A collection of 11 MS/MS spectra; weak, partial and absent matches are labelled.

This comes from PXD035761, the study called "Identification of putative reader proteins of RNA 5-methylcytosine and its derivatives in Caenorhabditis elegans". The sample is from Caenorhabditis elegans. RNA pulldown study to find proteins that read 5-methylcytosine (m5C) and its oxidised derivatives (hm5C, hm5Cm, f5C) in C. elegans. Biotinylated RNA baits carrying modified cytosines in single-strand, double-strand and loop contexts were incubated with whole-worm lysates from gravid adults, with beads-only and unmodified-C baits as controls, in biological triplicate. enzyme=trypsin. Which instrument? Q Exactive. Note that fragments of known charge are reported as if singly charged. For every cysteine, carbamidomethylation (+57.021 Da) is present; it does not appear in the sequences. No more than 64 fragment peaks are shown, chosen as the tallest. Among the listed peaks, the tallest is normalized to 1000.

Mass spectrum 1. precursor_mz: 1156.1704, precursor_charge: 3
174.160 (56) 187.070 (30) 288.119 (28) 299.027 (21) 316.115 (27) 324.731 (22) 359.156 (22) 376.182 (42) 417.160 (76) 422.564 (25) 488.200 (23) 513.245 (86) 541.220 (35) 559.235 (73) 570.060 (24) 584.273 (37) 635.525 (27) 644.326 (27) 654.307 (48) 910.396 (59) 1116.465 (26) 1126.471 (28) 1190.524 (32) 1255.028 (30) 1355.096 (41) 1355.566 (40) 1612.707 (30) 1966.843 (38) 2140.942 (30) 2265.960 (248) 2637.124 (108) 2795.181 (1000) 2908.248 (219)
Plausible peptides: {"AATGEEISAEELGGADLHCGESGVTDYYAHNDK": 0.90}
Calculated monoisotopic mass: 3465.4903 Da | Source protein: Probable methylcrotonoyl-CoA carboxylase beta chain, mitochondrial (mccc-2, P34385) | Protein positions: 294-326
Peak assignments:
174.160 (56)[n/a] 187.070 (30)[GE internal] 288.119 (28)[TGE internal] 299.027 (21)[n/a] 316.115 (27)[GEE internal] 324.731 (22)[n/a] 359.156 (22)[y(3)-NH3] 376.182 (42)[y(3)] 417.160 (76)[TGEE internal] 422.564 (25)[n/a] 488.200 (23)[n/a] 513.245 (86)[y(4)] 541.220 (35)[b(6)-H2O] 559.235 (73)[b(6)] 570.060 (24)[n/a] 584.273 (37)[y(5)] 635.525 (27)[n/a] 644.326 (27)[n/a] 654.307 (48)[b(7)-H2O] 910.396 (59)[y(7)] 1116.465 (26)[n/a] 1126.471 (28)[y(9)] 1190.524 (32)[n/a] 1255.028 (30)[n/a] 1355.096 (41)[n/a] 1355.566 (40)[n/a] 1612.707 (30)[n/a] 1966.843 (38)[n/a] 2140.942 (30)[n/a] 2265.960 (248)[y(21)] 2637.124 (108)[y(24)] 2795.181 (1000)[y(26)] 2908.248 (219)[y(27)]

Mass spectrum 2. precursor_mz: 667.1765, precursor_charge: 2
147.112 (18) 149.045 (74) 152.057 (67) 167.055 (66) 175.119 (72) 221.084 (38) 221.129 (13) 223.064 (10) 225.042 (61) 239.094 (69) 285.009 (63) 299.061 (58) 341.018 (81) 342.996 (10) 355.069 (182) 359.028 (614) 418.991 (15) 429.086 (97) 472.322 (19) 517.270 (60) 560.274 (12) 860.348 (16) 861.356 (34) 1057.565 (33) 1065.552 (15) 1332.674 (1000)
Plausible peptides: no peptide assigned

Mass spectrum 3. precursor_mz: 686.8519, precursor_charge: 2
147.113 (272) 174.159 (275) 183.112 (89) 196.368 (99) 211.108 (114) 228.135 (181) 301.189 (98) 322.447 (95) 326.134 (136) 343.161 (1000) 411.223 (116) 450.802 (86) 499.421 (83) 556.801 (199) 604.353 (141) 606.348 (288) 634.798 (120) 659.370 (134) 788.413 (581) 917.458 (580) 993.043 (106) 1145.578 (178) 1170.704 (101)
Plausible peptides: {"NLVELTEYYTK": 0.65}
Peak assignments:
147.113 (272)[y(1)] 174.159 (275)[n/a] 183.112 (89)[n/a] 196.368 (99)[n/a] 211.108 (114)[b(2)-NH3] 228.135 (181)[b(2)] 301.189 (98)[n/a] 322.447 (95)[n/a] 326.134 (136)[n/a] 343.161 (1000)[y(5)-H2O^2] 411.223 (116)[y(3)] 450.802 (86)[n/a] 499.421 (83)[n/a] 556.801 (199)[n/a] 604.353 (141)[n/a] 606.348 (288)[n/a] 634.798 (120)[n/a] 659.370 (134)[n/a] 788.413 (581)[n/a] 917.458 (580)[y(7)] 993.043 (106)[n/a] 1145.578 (178)[y(9)] 1170.704 (101)[n/a]

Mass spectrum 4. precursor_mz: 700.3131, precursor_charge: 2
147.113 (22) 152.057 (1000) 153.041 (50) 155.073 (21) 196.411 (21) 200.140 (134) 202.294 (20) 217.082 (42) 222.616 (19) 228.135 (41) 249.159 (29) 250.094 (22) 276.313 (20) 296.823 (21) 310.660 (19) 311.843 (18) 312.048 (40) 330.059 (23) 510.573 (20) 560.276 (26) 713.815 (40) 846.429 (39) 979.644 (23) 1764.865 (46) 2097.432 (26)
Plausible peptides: none found

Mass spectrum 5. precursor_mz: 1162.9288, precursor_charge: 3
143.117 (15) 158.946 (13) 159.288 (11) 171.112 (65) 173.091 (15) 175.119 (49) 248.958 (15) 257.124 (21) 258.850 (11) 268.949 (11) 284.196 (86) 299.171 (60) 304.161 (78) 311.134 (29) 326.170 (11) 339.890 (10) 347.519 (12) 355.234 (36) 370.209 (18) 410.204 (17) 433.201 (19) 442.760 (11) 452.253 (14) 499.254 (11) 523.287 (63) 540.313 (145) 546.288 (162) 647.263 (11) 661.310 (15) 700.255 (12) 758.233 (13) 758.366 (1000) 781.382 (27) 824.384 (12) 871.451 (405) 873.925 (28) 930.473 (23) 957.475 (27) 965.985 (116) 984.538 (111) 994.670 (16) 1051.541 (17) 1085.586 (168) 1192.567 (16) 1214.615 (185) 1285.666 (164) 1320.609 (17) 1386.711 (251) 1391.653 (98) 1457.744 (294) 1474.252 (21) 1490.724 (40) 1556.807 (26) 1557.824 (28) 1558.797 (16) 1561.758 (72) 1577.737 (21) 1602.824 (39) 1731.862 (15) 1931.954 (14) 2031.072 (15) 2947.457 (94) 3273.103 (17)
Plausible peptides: {"AVIANAPSSDAHVQQLEQAVATAETLIPDLEER": 0.99}
Calculated monoisotopic mass: 3485.7638 Da | Source protein: Nuclear anchorage protein 1 (anc-1, Q9N4M4)
Peak assignments:
143.117 (15)[a(2)] 158.946 (13)[n/a] 159.288 (11)[n/a] 171.112 (65)[b(2)] 173.091 (15)[AT internal] 175.119 (49)[y(1)] 248.958 (15)[n/a] 257.124 (21)[QQ internal] 258.850 (11)[n/a] 268.949 (11)[n/a] 284.196 (86)[b(3)] 299.171 (60)[IAN internal] 304.161 (78)[y(2)] 311.134 (29)[n/a] 326.170 (11)[IPD internal] 339.890 (10)[n/a] 347.519 (12)[n/a] 355.234 (36)[b(4)] 370.209 (18)[QQL internal] 410.204 (17)[n/a] 433.201 (19)[y(3)] 442.760 (11)[n/a] 452.253 (14)[b(5)-NH3] 499.254 (11)[n/a] 523.287 (63)[b(6)-NH3] 540.313 (145)[b(6)] 546.288 (162)[y(4)] 647.263 (11)[n/a] 661.310 (15)[y(5)] 700.255 (12)[n/a] 758.233 (13)[n/a] 758.366 (1000)[y(6)] 781.382 (27)[n/a] 824.384 (12)[n/a] 871.451 (405)[y(7)] 873.925 (28)[n/a] 930.473 (23)[b(18)^2] 957.475 (27)[b(19)-NH3^2] 965.985 (116)[b(19)^2] 984.538 (111)[y(8)] 994.670 (16)[n/a] 1051.541 (17)[n/a] 1085.586 (168)[y(9)] 1192.567 (16)[n/a] 1214.615 (185)[y(10)] 1285.666 (164)[y(11)] 1320.609 (17)[n/a] 1386.711 (251)[y(12)] 1391.653 (98)[n/a] 1457.744 (294)[y(13)] 1474.252 (21)[n/a] 1490.724 (40)[n/a] 1556.807 (26)[y(14)] 1557.824 (28)[n/a] 1558.797 (16)[n/a] 1561.758 (72)[n/a] 1577.737 (21)[n/a] 1602.824 (39)[b(16)] 1731.862 (15)[b(17)] 1931.954 (14)[n/a] 2031.072 (15)[n/a] 2947.457 (94)[y(27)] 3273.103 (17)[n/a]

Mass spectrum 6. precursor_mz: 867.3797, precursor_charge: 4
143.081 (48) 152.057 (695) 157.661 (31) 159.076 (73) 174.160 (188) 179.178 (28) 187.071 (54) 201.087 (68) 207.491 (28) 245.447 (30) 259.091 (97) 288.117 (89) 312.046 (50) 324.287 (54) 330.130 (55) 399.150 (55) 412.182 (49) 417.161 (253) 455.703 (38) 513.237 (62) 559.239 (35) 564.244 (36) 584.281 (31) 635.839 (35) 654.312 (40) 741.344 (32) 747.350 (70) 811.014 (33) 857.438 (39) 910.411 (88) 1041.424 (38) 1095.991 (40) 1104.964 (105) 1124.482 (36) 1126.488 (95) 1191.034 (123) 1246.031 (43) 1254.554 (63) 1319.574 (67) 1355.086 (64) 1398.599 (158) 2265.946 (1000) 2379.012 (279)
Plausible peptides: {"AATGEEISAEELGGADLHCGESGVTDYYAHNDK": 0.90}
Calculated monoisotopic mass: 3465.4903 Da | Source protein: Probable methylcrotonoyl-CoA carboxylase beta chain, mitochondrial (mccc-2, P34385) | Protein positions: 294-326
Peak assignments:
143.081 (48)[b(2)] 152.057 (695)[n/a] 157.661 (31)[n/a] 159.076 (73)[TG internal] 174.160 (188)[n/a] 179.178 (28)[n/a] 187.071 (54)[GE internal] 201.087 (68)[AE internal] 207.491 (28)[n/a] 245.447 (30)[n/a] 259.091 (97)[EE internal] 288.117 (89)[TGE internal] 312.046 (50)[n/a] 324.287 (54)[n/a] 330.130 (55)[AEE internal] 399.150 (55)[n/a] 412.182 (49)[b(5)-H2O] 417.161 (253)[TGEE internal] 455.703 (38)[y(7)^2] 513.237 (62)[y(4)] 559.239 (35)[b(6)] 564.244 (36)[n/a] 584.281 (31)[y(5)] 635.839 (35)[n/a] 654.312 (40)[b(7)-H2O] 741.344 (32)[b(8)-H2O] 747.350 (70)[y(6)] 811.014 (33)[n/a] 857.438 (39)[n/a] 910.411 (88)[y(7)] 1041.424 (38)[n/a] 1095.991 (40)[n/a] 1104.964 (105)[y(20)^2] 1124.482 (36)[y(21)-H2O^2] 1126.488 (95)[y(9)] 1191.034 (123)[n/a] 1246.031 (43)[y(23)-NH3^2] 1254.554 (63)[y(23)^2] 1319.574 (67)[n/a] 1355.086 (64)[n/a] 1398.599 (158)[n/a] 2265.946 (1000)[y(21)] 2379.012 (279)[y(22)]

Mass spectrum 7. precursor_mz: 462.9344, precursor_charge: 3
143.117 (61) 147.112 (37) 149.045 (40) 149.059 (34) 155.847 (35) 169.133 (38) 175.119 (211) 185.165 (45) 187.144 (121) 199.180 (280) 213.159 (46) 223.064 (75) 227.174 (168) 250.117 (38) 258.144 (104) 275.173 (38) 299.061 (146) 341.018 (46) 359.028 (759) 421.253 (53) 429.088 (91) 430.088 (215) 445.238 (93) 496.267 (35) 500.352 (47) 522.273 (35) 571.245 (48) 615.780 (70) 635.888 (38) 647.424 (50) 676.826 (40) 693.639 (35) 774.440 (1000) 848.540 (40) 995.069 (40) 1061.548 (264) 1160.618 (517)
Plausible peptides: no confident match

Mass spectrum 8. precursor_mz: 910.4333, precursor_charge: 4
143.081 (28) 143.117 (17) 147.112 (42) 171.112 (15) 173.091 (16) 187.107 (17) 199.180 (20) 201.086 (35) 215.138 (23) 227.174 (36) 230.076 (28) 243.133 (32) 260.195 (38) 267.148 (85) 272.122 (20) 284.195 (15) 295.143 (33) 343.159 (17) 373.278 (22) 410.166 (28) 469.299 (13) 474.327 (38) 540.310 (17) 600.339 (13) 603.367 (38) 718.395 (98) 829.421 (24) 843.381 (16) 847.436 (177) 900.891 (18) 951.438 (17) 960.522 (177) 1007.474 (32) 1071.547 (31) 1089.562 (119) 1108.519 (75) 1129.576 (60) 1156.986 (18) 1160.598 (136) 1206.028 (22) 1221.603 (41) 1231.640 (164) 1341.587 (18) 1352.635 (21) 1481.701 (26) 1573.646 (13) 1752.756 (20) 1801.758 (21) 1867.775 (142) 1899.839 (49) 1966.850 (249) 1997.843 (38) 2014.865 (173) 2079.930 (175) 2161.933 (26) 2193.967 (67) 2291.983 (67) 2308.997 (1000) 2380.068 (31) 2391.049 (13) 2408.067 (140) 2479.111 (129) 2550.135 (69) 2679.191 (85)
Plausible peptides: {"FFDVDAEQTRHQYDDVLNDVAAELEDETLLK": 0.99}
Calculated monoisotopic mass: 3637.7060 Da | Source protein: Nuclear anchorage protein 1 (anc-1, Q9N4M4)
Peak assignments:
143.081 (28)[AA internal] 143.117 (17)[VA-CO internal] 147.112 (42)[y(1)] 171.112 (15)[VA internal] 173.091 (16)[AE-CO internal] 187.107 (17)[n/a] 199.180 (20)[LL-CO internal] 201.086 (35)[AE internal] 215.138 (23)[TL internal] 227.174 (36)[LL internal] 230.076 (28)[ND internal] 243.133 (32)[EL internal] 260.195 (38)[y(2)] 267.148 (85)[a(2)] 272.122 (20)[AAE internal] 284.195 (15)[n/a] 295.143 (33)[b(2)] 343.159 (17)[LND internal] 373.278 (22)[y(3)] 410.166 (28)[b(3)] 469.299 (13)[n/a] 474.327 (38)[y(4)] 540.310 (17)[n/a] 600.339 (13)[n/a] 603.367 (38)[y(5)] 718.395 (98)[y(6)] 829.421 (24)[y(7)-H2O] 843.381 (16)[n/a] 847.436 (177)[y(7)] 900.891 (18)[n/a] 951.438 (17)[n/a] 960.522 (177)[y(8)] 1007.474 (32)[n/a] 1071.547 (31)[y(9)-H2O] 1089.562 (119)[y(9)] 1108.519 (75)[n/a] 1129.576 (60)[n/a] 1156.986 (18)[n/a] 1160.598 (136)[y(10)] 1206.028 (22)[n/a] 1221.603 (41)[n/a] 1231.640 (164)[y(11)] 1341.587 (18)[n/a] 1352.635 (21)[n/a] 1481.701 (26)[n/a] 1573.646 (13)[n/a] 1752.756 (20)[b(14)] 1801.758 (21)[n/a] 1867.775 (142)[b(15)] 1899.839 (49)[n/a] 1966.850 (249)[b(16)] 1997.843 (38)[n/a] 2014.865 (173)[n/a] 2079.930 (175)[b(17)] 2161.933 (26)[n/a] 2193.967 (67)[b(18)] 2291.983 (67)[b(19)-NH3] 2308.997 (1000)[b(19)] 2380.068 (31)[a(20)] 2391.049 (13)[b(20)-NH3] 2408.067 (140)[b(20)] 2479.111 (129)[b(21)] 2550.135 (69)[b(22)] 2679.191 (85)[b(23)]

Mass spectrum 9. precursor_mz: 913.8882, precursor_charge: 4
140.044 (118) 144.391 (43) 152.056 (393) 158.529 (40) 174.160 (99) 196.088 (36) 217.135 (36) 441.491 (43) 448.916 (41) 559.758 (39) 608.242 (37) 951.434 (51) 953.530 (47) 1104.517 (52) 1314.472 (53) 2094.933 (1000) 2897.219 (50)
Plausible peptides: {"SEDDQEDGFGYAMLPASCSTSTNDWDLEEVRK": 0.60}
Peak assignments:
140.044 (118)[n/a] 144.391 (43)[n/a] 152.056 (393)[n/a] 158.529 (40)[n/a] 174.160 (99)[n/a] 196.088 (36)[n/a] 217.135 (36)[n/a] 441.491 (43)[n/a] 448.916 (41)[n/a] 559.758 (39)[n/a] 608.242 (37)[n/a] 951.434 (51)[n/a] 953.530 (47)[n/a] 1104.517 (52)[y(19)^2] 1314.472 (53)[b(12)] 2094.933 (1000)[y(18)] 2897.219 (50)[n/a]

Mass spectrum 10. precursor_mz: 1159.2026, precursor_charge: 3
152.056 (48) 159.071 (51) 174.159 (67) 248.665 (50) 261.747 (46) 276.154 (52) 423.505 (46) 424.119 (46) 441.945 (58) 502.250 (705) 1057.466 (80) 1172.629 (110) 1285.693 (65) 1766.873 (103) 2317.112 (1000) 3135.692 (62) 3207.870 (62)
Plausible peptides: {"FGLTEDQHEPPCTNDAQSYLTTINLQPEEK": 0.60}
Peak assignments:
152.056 (48)[n/a] 159.071 (51)[n/a] 174.159 (67)[n/a] 248.665 (50)[n/a] 261.747 (46)[n/a] 276.154 (52)[y(2)] 423.505 (46)[n/a] 424.119 (46)[n/a] 441.945 (58)[n/a] 502.250 (705)[y(4)] 1057.466 (80)[b(9)] 1172.629 (110)[y(10)] 1285.693 (65)[y(11)] 1766.873 (103)[n/a] 2317.112 (1000)[n/a] 3135.692 (62)[n/a] 3207.870 (62)[n/a]

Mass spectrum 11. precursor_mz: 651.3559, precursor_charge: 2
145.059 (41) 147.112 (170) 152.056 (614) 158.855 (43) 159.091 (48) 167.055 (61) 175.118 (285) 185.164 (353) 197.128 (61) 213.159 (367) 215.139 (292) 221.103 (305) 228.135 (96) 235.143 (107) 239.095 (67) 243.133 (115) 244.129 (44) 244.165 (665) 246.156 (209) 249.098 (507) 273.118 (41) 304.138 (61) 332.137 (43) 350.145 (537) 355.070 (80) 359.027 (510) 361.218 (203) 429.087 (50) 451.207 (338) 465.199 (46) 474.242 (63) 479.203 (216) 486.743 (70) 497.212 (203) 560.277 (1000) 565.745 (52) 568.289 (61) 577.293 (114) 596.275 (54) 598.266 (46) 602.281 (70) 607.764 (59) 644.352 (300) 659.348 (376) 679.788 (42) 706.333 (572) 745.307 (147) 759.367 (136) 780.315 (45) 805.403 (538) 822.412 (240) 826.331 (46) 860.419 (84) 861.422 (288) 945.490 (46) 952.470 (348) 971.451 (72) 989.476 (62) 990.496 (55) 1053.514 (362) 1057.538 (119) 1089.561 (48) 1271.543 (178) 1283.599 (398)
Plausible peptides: none found